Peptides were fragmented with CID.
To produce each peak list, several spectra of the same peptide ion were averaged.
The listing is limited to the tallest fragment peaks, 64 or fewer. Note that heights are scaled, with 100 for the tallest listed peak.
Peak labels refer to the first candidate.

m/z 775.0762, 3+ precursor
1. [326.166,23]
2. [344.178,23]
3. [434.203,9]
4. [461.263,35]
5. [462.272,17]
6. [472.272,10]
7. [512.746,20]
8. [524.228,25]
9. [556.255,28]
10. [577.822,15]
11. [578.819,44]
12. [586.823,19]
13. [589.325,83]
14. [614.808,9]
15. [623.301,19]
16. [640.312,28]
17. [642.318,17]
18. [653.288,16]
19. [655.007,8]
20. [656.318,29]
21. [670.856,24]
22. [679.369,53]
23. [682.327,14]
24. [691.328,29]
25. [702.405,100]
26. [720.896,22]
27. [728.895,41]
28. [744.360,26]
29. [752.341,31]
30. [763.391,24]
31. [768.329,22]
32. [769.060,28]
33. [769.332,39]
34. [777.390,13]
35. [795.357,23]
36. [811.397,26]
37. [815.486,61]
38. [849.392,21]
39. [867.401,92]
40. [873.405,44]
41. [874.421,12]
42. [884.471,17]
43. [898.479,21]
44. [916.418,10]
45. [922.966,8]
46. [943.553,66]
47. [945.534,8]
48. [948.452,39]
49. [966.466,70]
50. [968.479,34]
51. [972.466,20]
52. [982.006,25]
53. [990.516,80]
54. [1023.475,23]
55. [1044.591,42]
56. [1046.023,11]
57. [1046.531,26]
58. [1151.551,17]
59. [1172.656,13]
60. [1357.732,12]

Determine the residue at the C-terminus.
Lysine, i.e. K.

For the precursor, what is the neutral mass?
2322.207 Da; that is (m/z − 1.00728) times 3.

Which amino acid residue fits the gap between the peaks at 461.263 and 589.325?
The peaks are 128.062 apart, matching glutamine (Q) with residue mass 128.059.

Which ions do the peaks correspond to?
326.166 [b3-H2O] | 344.178 [b3] | 461.263 [y4] | 462.272 [y4 isotope] | 472.272 [y8 2+] | 524.228 [internal PDPDV] | 556.255 [b5] | 577.822 [y10-H2O 2+] | 586.823 [y10 2+] | 589.325 [y5] | 623.301 [internal PDPDVV] | 670.856 [y12-NH3 2+] | 679.369 [y12 2+] | 702.405 [y6] | 728.895 [y13 2+] | 768.329 [b7] | 769.060 [precursor-H2O 3+] | 815.486 [y7] | 849.392 [b8-H2O] | 867.401 [b8] | 884.471 [y16 2+] | 943.553 [y8] | 948.452 [b9-H2O] | 966.466 [b9] | 982.006 [y18-NH3 2+] | 990.516 [y18 2+] | 1023.475 [b10] | 1044.591 [y9] | 1046.023 [y19-H2O 2+] | 1046.531 [y19-NH3 2+] | 1151.551 [b11] | 1172.656 [y10] | 1357.732 [y12]

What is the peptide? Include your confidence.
{"ITEPDPDVVGQQTQLIQNLSK": "secure, 99%"}